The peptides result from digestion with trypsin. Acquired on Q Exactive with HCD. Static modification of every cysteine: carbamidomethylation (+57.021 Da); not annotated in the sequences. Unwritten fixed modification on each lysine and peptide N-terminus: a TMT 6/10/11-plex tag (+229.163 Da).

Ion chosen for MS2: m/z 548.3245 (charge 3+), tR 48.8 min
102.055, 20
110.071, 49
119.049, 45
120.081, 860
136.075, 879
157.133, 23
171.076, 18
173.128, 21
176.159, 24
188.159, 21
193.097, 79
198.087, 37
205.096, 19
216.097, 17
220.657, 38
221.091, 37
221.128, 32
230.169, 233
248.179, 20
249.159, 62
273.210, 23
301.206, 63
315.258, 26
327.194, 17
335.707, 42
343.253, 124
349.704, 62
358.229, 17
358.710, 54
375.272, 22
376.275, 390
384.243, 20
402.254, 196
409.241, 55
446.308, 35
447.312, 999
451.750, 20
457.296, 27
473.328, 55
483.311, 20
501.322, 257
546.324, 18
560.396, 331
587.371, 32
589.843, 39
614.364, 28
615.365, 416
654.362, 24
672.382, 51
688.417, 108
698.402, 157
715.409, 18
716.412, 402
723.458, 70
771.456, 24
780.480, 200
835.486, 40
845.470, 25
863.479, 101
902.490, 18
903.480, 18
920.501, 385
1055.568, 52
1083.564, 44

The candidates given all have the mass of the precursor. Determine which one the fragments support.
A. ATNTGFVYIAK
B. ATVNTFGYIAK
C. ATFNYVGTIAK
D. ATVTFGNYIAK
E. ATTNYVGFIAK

B (ATVNTFGYIAK). Count the b and y ions that match: 8 for A, 13 for B, 6 for C, 9 for D and 6 for E.

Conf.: near certain
Peak identities:
immonium F	120.08
immonium Y	136.08
internal GY-CO	193.10
internal NT-H2O	198.09
internal FG	205.10
internal NT	216.10
internal GY	221.09
cleaved tag	230.17
a(1)+	273.21
b(1)+	301.21
y(1)+	376.28
b(2)-H2O+	384.24
b(2)+	402.25
y(2)+	447.31
a(3)+	473.33
b(3)-H2O+	483.31
b(3)+	501.32
y(3)+	560.40
a(4)+	587.37
b(4)+	615.37
a(5)+	688.42
b(5)-H2O+	698.40
b(5)+	716.41
y(4)+	723.46
y(5)+	780.48
a(6)+	835.49
b(6)-H2O+	845.47
b(6)+	863.48
b(7)-H2O+	902.49
b(7)-NH3+	903.48
b(7)+	920.50
a(8)+	1055.57
b(8)+	1083.56